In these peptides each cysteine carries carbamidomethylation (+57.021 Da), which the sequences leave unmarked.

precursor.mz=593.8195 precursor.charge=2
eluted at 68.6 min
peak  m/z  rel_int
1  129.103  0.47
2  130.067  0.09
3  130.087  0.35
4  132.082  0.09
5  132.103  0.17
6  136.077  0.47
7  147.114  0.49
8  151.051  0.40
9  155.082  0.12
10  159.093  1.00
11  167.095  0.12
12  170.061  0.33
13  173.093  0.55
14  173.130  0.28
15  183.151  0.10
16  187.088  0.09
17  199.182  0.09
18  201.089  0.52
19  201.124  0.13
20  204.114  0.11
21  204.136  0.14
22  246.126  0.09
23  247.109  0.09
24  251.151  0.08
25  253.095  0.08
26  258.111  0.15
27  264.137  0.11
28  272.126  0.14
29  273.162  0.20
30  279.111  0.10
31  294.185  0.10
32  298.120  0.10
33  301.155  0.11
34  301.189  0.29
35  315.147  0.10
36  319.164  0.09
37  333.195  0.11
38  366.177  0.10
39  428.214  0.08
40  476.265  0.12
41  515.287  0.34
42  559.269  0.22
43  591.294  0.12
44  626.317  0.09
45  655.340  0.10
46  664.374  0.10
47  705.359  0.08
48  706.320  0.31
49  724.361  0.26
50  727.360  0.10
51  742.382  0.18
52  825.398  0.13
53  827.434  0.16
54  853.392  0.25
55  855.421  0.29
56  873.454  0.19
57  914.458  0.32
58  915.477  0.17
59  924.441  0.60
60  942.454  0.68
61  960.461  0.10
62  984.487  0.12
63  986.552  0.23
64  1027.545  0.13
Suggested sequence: AEAMRPAQSIL (0.99)
Modified residues: none; Formula: C50H87N15O16S; Theoretical neutral mass: 1185.6176 Da; Mass error: +5.8 ppm; Intensity explained: 29%; Cleavages seen: 7 of 10; From protein: Vitellogenin (A0A8R2M827); Location: 312-322; Taxon: Bombyx mori; Precursor neutral mass: 1185.624 Da
Marked peaks: 132.103 y1+, 173.093 a2+, 201.089 b2+, 272.126 b3+, 428.214 b8++, 559.269 b5+, 727.360 b7+, 855.421 b8+, 914.458 a9+, 924.441 b9-H2O+, 942.454 b9+, 986.552 y9+

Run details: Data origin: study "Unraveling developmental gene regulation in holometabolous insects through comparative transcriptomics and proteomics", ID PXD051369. Taxon: Bombyx mori. The sample: material: whole animal; time: egg, freshly laid (white); stage: egg. Enzymatic digestion was performed using trypsin. Data were collected with HCD fragmentation on Orbitrap Exploris 480.